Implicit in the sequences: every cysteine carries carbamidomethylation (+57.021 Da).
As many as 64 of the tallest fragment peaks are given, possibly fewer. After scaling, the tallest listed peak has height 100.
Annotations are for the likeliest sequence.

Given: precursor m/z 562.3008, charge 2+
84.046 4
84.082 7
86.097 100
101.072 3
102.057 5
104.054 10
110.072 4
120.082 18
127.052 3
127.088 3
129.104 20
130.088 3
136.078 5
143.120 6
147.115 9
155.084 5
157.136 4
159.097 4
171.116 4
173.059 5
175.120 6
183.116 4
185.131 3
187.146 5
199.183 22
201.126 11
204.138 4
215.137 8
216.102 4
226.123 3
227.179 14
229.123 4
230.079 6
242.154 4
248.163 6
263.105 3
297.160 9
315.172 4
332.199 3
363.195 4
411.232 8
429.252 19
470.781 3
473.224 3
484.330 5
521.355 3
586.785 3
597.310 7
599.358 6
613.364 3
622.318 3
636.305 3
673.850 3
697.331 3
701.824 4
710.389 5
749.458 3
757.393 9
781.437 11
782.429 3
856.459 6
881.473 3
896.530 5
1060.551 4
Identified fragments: 147.12 [y1], 248.16 [y2], 411.23 [y3], 597.31 [y4], 710.39 [y5], 781.44 [y6], 173.06 [b2], 230.08 [b3], 129.10 [y1-H2O], 130.09 [y1-NH3], 242.15 [GLA internal], 84.08 [imm K-NH3], 86.10 [imm L/I], 136.08 [imm Y]
What it could be:
1) GDGLAIWYTK - 99%
Modified residues: none
Calculated mass: 1122.5710 Da
Mass error: +14.3 ppm
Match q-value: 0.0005
Measured neutral mass: 1122.587 Da
Order not fixed by the main ion series: G1-D2

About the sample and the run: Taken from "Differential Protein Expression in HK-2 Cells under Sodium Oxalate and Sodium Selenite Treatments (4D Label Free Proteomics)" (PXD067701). The sample is from Homo sapiens. Experimental condition: strain: HK-2; material: cells. Digestion of the proteins employed trypsin. Setup: Q Exactive, HCD.